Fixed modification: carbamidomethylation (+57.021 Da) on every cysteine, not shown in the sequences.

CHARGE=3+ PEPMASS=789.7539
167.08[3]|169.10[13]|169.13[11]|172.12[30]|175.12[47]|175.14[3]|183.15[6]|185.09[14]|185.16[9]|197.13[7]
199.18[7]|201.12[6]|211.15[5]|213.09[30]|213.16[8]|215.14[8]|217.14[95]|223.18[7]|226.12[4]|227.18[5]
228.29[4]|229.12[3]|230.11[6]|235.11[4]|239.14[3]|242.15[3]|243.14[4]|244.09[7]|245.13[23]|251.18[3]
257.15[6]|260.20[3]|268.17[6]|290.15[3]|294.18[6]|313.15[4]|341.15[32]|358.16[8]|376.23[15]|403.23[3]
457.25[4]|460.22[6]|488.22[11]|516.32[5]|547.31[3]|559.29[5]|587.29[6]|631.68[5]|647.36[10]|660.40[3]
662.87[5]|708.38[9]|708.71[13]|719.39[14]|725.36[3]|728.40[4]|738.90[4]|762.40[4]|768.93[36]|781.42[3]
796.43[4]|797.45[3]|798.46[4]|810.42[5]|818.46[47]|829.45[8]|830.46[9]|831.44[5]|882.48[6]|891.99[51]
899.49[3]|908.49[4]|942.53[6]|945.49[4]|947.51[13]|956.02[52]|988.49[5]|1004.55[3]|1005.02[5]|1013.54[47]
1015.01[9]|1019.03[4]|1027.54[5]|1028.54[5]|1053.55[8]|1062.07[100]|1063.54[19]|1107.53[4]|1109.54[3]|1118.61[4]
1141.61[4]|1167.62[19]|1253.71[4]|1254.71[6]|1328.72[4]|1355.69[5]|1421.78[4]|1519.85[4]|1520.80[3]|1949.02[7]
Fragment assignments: y1 +R = 175.12; y2 +D = 290.15; y3 +I = 403.23; y4 +I = 516.32; y5 +M = 647.36; y6 +Y = 810.42; y9 +PFL = 1167.62; y11++ +NR = 719.39; y12++ +V = 768.93; y13++ +V = 818.46; y14++ +F = 891.99; y15++ +Q = 956.02; y16++ +D = 1013.54; y17++ +P = 1062.07; y17+++ = 708.38; y18++ +L = 1118.61; b2 +ML = 245.13; y8-NH3 = 1053.55; y15-NH3++ = 947.51; y16-NH3++ = 1005.02; a2 = 217.14; int LP-CO = 183.15; int PD-CO = 185.09; int II-CO = 199.18; int ID-CO = 201.12; int LP = 211.15; int PD = 213.09; int II = 227.18; int ID = 229.12; int DQ = 244.09; int PDQ = 341.15; int PDQF = 488.22; int PDQFV = 587.29; y17+++ isotope = 708.71
Interpretation: MLPDQFVVNRPFLYMIIDR
Confidence: 99%
Calculated monoisotopic mass: 2366.2279 Da
Error: +5.0 ppm
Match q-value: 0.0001
Protein: Serpin-7 (100272173, C0J8F8)
Species: Bombyx mori
Neutral mass: 2366.240 Da

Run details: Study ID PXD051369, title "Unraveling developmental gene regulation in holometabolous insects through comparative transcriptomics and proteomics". Biological source: Bombyx mori. The sample: material: whole animal; time: pupa, day 3 post-pupation; stage: pupa. Protease for the digest: trypsin. The measurements used Orbitrap Exploris 480 as the mass spectrometer and HCD for fragmentation.